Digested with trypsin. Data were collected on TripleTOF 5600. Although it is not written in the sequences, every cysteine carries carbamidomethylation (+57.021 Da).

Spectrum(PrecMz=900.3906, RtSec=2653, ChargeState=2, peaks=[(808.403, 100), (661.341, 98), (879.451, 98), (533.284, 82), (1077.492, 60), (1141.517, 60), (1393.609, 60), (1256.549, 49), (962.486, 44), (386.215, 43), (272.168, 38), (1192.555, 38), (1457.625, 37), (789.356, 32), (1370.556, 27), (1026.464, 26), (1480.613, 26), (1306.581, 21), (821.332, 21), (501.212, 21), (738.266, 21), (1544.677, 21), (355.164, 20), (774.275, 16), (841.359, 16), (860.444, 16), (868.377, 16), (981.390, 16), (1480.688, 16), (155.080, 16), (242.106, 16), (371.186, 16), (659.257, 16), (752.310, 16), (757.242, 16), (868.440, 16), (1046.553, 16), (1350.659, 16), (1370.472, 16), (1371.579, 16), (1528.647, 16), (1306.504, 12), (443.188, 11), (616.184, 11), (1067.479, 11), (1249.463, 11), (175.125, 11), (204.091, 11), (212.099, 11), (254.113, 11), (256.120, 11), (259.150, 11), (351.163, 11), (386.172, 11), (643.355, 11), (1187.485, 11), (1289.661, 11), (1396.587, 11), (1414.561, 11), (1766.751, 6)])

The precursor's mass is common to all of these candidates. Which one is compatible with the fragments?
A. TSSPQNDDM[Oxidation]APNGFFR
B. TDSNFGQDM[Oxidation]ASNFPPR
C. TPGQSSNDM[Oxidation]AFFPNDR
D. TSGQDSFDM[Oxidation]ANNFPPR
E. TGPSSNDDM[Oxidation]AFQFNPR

Candidate E, TGPSSNDDM[Oxidation]AFQFNPR.

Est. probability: 0.99
Peak annotations: 272.168 -> y2; 386.215 -> y3; 533.284 -> y4; 661.341 -> y5; 808.403 -> y6; 879.451 -> y7; 1026.464 -> y8; 1141.517 -> y9; 1256.549 -> y10; 1370.556 -> y11; 1457.625 -> y12; 659.257 -> b7; 774.275 -> b8; 1414.561 -> b13; 962.486 -> y8-CH4SO; 1306.581 -> y11-CH4SO; 1393.609 -> y12-CH4SO; 841.359 -> y15-NH3++; 1249.463 -> b12-H2O; 155.080 -> internal-GP